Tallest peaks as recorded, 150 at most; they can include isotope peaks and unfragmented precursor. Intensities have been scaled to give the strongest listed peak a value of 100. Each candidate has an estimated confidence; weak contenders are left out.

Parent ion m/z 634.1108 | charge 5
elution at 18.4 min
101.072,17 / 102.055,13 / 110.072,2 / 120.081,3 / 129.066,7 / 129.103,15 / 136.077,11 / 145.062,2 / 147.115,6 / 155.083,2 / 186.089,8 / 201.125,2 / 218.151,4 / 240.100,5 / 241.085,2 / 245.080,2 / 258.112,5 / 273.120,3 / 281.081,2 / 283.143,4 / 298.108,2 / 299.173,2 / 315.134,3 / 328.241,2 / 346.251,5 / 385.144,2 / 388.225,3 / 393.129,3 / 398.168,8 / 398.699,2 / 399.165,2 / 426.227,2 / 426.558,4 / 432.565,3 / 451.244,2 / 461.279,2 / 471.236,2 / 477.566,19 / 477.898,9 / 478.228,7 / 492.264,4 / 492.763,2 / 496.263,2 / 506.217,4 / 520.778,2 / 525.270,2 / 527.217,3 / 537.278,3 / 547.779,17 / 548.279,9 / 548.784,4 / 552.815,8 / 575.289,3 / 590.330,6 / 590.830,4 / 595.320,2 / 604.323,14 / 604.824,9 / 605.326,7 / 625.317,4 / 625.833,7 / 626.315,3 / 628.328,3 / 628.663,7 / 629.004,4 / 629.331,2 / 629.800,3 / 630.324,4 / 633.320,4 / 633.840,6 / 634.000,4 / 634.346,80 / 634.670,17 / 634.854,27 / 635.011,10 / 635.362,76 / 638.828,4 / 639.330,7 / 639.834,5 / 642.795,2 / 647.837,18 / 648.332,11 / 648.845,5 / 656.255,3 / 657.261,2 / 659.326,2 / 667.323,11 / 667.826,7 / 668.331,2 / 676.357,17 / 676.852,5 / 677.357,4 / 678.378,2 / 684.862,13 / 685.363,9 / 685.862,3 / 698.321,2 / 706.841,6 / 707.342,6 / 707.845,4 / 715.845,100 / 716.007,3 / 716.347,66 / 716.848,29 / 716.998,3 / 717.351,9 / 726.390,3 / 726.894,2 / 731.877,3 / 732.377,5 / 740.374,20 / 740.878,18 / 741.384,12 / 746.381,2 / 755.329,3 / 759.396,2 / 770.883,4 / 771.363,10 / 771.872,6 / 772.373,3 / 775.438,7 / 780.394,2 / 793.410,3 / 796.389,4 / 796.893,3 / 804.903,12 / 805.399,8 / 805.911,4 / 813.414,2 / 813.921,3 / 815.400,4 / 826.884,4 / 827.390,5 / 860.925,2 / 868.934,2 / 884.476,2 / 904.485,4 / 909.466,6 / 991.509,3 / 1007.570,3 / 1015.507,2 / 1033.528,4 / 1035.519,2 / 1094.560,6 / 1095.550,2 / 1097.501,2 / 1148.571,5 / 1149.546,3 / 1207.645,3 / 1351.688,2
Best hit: YGKFHYLGQLSGQEQPGQDEEVSQDKAK 0.99
Formula: C138H208N38O48
Calculated monoisotopic mass: 3165.5003 Da
Error: +5.5 ppm
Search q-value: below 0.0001
Protein match: Uncharacterized protein (DEACI_1926, A0A8S0WFQ9)
Organism: Acididesulfobacillus acetoxydans
Stretches of unproven order: Y1-F4, H5-Y6, G8-Q9, G17-Q18, S23-Q24
Fragment annotation: 147.115 y1+; 218.151 y2+; 346.251 y3+; 461.279 y4+; 676.357 y6+; 775.438 y7+; 388.225 y7++; 904.485 y8+; 1033.528 y9+; 1148.571 y10+; 667.323 y12++; 715.845 y13++; 477.566 y13+++; 496.263 b4+; 796.389 b6+; 398.699 b6++; 909.466 b7+; 1094.560 b9+; 547.779 b9++; 1207.645 b10+; 604.323 b10++; 647.837 b11++; 1351.688 b12+; 451.244 b12+++; 740.374 b13++; 804.903 b14++; 868.934 b15++; 129.103 y1-H2O+; 201.125 y2-NH3+; 328.241 y3-H2O+; 659.326 y6-NH3+; 1015.507 y9-H2O+; 629.800 y11-H2O++; 706.841 y13-H2O++; 770.883 y14-H2O++; 771.363 y14-NH3++; 595.320 b10-H2O++; 638.828 b11-H2O++; 639.330 b11-NH3++; 731.877 b13-NH3++; 145.062 internal SG; 155.083 internal PG; 186.089 internal GQ; 240.100 internal QE-H2O; 245.080 internal DE; 258.112 internal QE; 273.120 internal SGQ; 283.143 internal QPG; 299.173 internal LGQ; 315.134 internal GQE; 527.217 internal PGQDE; 656.255 internal PGQDEE; 101.072 imm(Q); 102.055 imm(E); 110.072 imm(H); 120.081 imm(F); 136.077 imm(Y); 477.898 y13+++ M+1; 478.228 y13+++ M+2; 548.279 b9++ M+1; 548.784 b9++ M+2; 604.824 b10++ M+1; 605.326 b10++ M+2; 639.834 b11-NH3++ M+1; 657.261 internal PGQDEE M+1; 667.826 y12++ M+1; 668.331 y12++ M+2; 677.357 y6+ M+1; 707.342 y13-H2O++ M+1; 707.845 y13-H2O++ M+2; 716.347 y13++ M+1; 716.848 y13++ M+2; 717.351 y13++ M+3; 740.878 b13++ M+1; 741.384 b13++ M+2; 771.872 y14-NH3++ M+1; 772.373 y14-NH3++ M+2; 805.399 b14++ M+1

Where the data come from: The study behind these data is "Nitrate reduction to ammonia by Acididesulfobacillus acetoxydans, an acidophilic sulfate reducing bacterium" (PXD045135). The sample material stems from Acididesulfobacillus acetoxydans. Sample conditions: strain: DSM 29876; material: cells; medium: anoxic basal medium with glycerol and yeast extract; time: mid-exponential phase; treatment: nitrate as electron acceptor (20 mM nitrate). The proteins underwent trypsin digestion. Recorded with HCD fragmentation (instrument: Orbitrap Exploris 480).